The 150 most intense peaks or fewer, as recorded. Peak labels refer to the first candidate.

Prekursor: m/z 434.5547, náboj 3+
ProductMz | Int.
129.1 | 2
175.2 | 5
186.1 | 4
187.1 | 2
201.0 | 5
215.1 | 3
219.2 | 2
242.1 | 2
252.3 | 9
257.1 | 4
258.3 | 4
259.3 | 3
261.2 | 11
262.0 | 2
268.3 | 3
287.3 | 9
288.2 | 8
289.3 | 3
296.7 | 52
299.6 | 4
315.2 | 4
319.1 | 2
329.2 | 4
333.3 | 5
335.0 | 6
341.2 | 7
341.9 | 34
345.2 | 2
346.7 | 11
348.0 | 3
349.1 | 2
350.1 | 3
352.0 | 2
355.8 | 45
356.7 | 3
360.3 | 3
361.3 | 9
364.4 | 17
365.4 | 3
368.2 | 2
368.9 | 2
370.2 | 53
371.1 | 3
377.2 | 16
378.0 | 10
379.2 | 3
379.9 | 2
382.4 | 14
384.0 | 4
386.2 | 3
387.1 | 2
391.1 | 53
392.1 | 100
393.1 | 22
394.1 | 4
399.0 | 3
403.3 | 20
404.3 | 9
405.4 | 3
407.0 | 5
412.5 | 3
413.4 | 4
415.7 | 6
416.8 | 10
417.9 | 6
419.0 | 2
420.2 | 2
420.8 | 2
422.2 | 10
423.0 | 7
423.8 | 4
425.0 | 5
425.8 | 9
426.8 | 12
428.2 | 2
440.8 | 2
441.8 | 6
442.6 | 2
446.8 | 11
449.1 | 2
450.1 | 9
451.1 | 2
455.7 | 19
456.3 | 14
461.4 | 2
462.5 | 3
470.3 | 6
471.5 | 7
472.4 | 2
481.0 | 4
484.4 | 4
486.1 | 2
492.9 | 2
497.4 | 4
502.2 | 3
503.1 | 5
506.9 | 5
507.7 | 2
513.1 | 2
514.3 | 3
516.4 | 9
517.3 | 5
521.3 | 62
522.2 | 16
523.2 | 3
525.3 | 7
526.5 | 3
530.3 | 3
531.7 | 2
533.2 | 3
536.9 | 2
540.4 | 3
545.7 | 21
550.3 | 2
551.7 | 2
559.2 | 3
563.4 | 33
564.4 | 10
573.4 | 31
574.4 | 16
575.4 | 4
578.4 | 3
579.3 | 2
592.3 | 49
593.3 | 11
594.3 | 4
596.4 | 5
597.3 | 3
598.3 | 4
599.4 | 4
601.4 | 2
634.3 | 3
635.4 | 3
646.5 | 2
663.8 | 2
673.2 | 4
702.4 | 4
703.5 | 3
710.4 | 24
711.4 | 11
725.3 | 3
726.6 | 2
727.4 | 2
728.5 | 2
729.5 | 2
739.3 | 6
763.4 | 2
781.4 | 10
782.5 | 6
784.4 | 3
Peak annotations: 392.1: y3, 521.3: y4, 261.2: y4²⁺, 592.3: y5, 296.7: y5²⁺, 739.3: y6, 370.2: y6²⁺, 426.8: y7²⁺, 186.1: b2, 563.4: b5, 710.4: b6, 355.8: b6²⁺, 781.4: b7, 391.1: b7²⁺, 455.7: b8²⁺, 361.3: y6-H2O²⁺, 346.7: b6-H2O²⁺, 382.4: b7-H2O²⁺, 446.8: b8-H2O²⁺, 422.2: a4, 393.1: y3 iso1, 522.2: y4 iso1, 593.3: y5 iso1, 711.4: b6 iso1, 782.5: b7 iso1
Candidate peptides:
#1 GKYTLFAEGC(+57.02)R (99%)
Mods: carbamidomethylation on C10
Formula: C57H88N16O17S
Mass error: +14.5 ppm
Share of listed intensity explained: 52%
Bond coverage: 6 of 10
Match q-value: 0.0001
Stretches of unproven order: G1-K2, Y3-T4, G9-R11

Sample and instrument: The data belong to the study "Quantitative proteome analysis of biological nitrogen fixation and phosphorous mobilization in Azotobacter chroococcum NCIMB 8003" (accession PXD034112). The digestion used trypsin. Setup: Orbitrap Fusion, CID. Low-resolution MS/MS; allow 0.5 m/z on fragment masses.